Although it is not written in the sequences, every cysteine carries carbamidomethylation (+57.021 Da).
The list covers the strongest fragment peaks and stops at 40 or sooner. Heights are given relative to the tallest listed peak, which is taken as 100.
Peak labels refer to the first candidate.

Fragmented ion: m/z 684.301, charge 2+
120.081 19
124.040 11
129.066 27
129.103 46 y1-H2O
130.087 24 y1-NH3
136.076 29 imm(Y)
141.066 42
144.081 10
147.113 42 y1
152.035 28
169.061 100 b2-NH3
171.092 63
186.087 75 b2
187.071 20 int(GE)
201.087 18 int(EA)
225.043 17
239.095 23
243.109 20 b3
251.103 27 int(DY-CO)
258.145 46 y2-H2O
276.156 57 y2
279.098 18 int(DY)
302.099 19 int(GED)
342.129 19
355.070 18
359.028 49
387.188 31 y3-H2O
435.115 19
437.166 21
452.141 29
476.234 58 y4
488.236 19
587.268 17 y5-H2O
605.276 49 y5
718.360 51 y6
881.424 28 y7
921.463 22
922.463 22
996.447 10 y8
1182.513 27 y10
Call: GQGEDYIEAEEK
ID confidence: high, 99%
Close rivals: none
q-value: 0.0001
Source protein: Nesprin-2 (Syne2, Q6ZWQ0)
Protein positions: 6719-6730

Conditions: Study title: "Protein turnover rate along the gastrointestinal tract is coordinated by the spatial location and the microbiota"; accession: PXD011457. The specimen is from Mus musculus. Experimental condition: fraction: SAX fraction pH 3. Enzymatic digestion was performed using trypsin. Fragmented by HCD.